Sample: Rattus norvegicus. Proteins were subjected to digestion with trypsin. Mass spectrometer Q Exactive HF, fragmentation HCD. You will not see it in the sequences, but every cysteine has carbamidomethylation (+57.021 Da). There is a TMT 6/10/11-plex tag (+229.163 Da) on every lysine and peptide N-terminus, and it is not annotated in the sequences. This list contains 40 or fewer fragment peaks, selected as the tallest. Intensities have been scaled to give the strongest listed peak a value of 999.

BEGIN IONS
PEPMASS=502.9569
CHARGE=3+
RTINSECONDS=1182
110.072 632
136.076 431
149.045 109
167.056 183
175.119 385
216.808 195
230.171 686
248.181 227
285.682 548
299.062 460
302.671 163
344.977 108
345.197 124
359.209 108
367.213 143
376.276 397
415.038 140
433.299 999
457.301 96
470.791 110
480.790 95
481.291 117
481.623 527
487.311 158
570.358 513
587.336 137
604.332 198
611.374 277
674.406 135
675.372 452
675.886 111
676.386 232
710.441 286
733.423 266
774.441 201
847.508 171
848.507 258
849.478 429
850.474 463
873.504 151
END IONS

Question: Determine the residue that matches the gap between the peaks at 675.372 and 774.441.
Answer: For a gap of 99.069, the match is valine (V), with residue mass 99.068.

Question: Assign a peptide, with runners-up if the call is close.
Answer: VAGM(ox)AVYHGK (secure)

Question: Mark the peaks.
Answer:
immonium H 110.072
immonium Y 136.076
cleaved tag 230.171
y3^2 285.682
y4^2 367.213
y1 376.276
y2 433.299
b3 457.301
parent-CH4SO^3 481.623
y3 570.358
b4 604.332
b5-CH4SO 611.374
b5 675.372
b6-CH4SO 710.441
y4 733.423
b6 774.441
b7-CH4SO 873.504

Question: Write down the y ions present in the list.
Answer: y1, y2, y3 and y4.